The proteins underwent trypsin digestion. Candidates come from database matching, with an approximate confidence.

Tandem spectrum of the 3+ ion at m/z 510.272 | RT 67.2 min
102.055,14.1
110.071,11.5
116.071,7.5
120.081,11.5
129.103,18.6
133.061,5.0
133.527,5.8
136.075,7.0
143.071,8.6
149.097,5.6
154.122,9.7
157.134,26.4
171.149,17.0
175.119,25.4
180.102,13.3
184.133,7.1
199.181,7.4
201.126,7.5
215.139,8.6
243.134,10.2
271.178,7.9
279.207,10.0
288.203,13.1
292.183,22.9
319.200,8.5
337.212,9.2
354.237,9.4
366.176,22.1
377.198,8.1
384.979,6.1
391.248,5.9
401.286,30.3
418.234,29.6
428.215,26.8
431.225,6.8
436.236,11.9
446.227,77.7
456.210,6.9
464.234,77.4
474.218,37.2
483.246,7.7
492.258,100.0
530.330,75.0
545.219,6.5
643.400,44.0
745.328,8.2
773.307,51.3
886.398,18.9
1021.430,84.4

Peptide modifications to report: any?
No, none.

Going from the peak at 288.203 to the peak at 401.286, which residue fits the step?
Here the gap is 113.083, a match for leucine or isoleucine (L/I) with its residue mass of 113.084.

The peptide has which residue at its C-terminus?
R, arginine.

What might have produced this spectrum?
DIHYDELLELIR
Est. probability: 0.99

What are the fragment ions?
102.055 [imm E]; 110.071 [imm H]; 136.075 [imm Y]; 175.119 [y1]; 201.126 [a2]; 271.178 [y2-NH3]; 288.203 [y2]; 366.176 [b3]; 401.286 [y3]; 530.330 [y4]; 773.307 [b6]; 886.398 [b7]

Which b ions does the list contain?
b3, b6 and b7.

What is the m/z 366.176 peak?
m/z 366.176 is labelled b3, which refers to the first 3 residues (DIH), charge 1+.

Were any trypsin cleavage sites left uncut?
Zero missed sites.

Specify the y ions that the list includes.
y1, y2, y3 and y4.